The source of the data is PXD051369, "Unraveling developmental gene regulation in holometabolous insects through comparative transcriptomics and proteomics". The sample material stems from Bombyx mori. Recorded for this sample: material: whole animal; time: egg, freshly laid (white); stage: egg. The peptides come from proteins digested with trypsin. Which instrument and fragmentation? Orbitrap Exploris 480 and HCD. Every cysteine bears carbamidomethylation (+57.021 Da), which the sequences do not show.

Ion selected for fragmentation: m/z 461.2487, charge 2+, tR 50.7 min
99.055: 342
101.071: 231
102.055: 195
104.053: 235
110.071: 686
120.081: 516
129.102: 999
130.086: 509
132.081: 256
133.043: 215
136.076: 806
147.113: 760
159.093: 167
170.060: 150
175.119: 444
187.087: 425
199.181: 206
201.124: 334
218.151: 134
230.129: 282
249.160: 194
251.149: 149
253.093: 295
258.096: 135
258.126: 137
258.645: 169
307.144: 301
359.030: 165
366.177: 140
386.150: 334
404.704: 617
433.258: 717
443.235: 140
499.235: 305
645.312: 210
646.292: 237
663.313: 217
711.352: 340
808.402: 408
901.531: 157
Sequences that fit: {"LPCQIYK": "99%"}
Mods: only the fixed ones
Precursor error: +4.2 ppm
Intensity explained: 42%
Backbone bonds with an ion: 4 of 6
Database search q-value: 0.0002
Labelled peaks:
ion	m/z
imm Q	101.071
y1-H2O	129.102
y1-NH3	130.086
imm C(cam)	133.043
imm Y	136.076
y1	147.113
int PCQ	386.150
y6++	404.704
b4	499.235
y5	711.352
y6	808.402